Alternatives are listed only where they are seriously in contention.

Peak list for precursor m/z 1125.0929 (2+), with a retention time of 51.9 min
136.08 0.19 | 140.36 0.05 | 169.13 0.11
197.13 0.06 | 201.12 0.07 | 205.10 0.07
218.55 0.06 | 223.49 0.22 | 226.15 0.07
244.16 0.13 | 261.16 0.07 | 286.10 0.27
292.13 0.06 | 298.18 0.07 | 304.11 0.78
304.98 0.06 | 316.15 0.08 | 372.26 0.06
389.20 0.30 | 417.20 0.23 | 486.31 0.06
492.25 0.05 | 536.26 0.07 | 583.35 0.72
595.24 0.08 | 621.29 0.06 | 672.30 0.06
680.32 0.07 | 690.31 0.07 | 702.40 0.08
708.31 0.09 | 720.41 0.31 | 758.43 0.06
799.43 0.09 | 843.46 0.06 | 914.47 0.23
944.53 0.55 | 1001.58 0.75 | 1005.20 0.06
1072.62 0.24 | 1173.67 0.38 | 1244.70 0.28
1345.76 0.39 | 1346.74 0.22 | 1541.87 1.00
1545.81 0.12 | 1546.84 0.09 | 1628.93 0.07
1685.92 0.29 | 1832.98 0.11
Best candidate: TSDIFGSPVTATAPLAHPNKPK
Posterior probability: 99%
Also possible: -
Molecular formula: C101H161N27O31
Theoretical neutral mass: 2248.1852 Da
Precursor error: -6.2 ppm
Share of listed intensity explained: 75%
Bond coverage: 15 of 21
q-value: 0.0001
Annotation:
  169.13 internal-PV-CO
  197.13 internal-PV
  201.12 internal-VT
  205.10 internal-FG
  226.15 y(2)-H2O
  244.16 y(2)
  261.16 internal-IF
  286.10 b(3)-H2O
  292.13 internal-FGS
  304.11 b(3)
  316.15 internal-SDI
  372.26 y(3)
  389.20 a(4)
  417.20 b(4)
  486.31 y(4)
  583.35 y(5)
  621.29 b(6)
  680.32 a(7)
  690.31 b(7)-H2O
  708.31 b(7)
  720.41 y(6)
  843.46 y(17)++
  1001.58 y(9)
  1072.62 y(10)
  1173.67 y(11)
  1244.70 y(12)
  1345.76 y(13)
  1541.87 y(15)
  1628.93 y(16)
  1685.92 y(17)
  1832.98 y(18)

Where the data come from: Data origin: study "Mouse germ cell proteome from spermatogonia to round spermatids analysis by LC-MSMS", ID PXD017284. The sample derives from Mus musculus. Recorded for this sample: material: male germ cells; fraction: fraction 5. Enzyme used for proteolysis: trypsin. Instrument used: Q Exactive HF. Fragmentation used: HCD.